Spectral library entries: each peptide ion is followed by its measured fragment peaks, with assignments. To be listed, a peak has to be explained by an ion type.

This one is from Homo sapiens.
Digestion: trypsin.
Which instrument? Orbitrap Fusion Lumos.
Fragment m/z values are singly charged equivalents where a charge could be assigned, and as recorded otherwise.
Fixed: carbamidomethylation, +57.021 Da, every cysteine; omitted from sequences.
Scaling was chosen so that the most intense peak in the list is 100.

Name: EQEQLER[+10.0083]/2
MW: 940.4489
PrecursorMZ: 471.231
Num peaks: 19
185.1275 32 y1
215.1391 10 internal LE-28
240.0981 49 b2-18
241.0821 11 b2-17
243.1342 5 internal LE
258.1087 12 b2
314.1701 46 y2
369.1408 20 b3-18
386.1680 7 internal QEQ
397.7057 7 y6-18^2+
427.2543 55 y3
462.2307 5 prec-18^2+
497.1998 7 b4-18
537.3002 5 y4-18
538.2872 14 y4-17
555.3127 47 y4
666.3412 18 y5-18
684.3557 100 y5
795.3873 9 y6-17
Match probability: 0.99

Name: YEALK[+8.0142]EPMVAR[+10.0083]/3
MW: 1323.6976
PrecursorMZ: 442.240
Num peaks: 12
136.0756 100 imm. Y
185.1276 10 y1
256.1647 7 y2
265.1186 35 a2
355.2332 14 y3
450.2810 10 internal EALK[+8.0142]
486.2736 6 y4
583.3267 92 y5
712.3693 40 y6
848.4780 33 y7
1032.5995 21 y9
1143.6323 16 y10-18
Match probability: 0.99